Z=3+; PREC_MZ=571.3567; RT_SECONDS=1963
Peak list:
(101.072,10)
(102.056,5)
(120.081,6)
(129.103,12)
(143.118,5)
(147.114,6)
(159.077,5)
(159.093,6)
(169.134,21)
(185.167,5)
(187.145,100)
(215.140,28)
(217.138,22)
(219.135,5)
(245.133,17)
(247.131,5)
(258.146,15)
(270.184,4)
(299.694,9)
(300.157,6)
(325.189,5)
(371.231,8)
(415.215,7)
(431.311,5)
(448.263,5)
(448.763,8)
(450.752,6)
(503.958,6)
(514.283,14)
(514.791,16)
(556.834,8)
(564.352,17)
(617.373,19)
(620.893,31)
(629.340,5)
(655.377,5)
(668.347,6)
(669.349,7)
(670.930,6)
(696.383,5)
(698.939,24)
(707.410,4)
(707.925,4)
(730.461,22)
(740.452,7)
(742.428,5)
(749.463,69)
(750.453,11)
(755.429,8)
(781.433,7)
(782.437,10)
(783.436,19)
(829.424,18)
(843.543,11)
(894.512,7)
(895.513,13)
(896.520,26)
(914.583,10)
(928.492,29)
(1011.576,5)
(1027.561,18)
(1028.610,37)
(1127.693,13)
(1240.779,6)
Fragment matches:
  102.056 imm(E)
  129.103 y1-H2O
  147.114 y1
  159.077 internal TG
  187.145 a2
  215.140 b2
  258.146 internal EK
  270.184 internal GVL
  300.157 internal IGE
  371.231 internal LTGV
  431.311 y3
  564.352 y10^2+
  617.373 y5
  620.893 y11^2+
  698.939 y13^2+
  730.461 y6
  740.452 y14-H2O^2+
  749.463 y14^2+
  843.543 y7
  914.583 y8
  1127.693 y10
  1240.779 y11
Sequence: TLTGVLVNAIIGEKRK
Confidence: 99%
Modified residues: none
Calculated mass: 1711.0356 Da
Share of listed intensity explained: 49%
Protein match: sulfate adenylyltransferase (SAMN02745219_03055, A0A1M6L4S9)
Residues: 222-237
Observed mass: 1711.048 Da
Order not shown by the fragments: T1-L2, G4-V5, V7-N8, G12-E13, K14-R15

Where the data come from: Sample source (organism): Desulfofundulus sp. TPOSR. The sample: strain: TPOSR (DSM 110707); genome: GCF_011393055.1; material: cells; treatment: lactate (20 mM) as electron donor; time: mid-exponential phase. Peptides were generated by digestion with trypsin. Measured on Orbitrap Exploris 480 (HCD).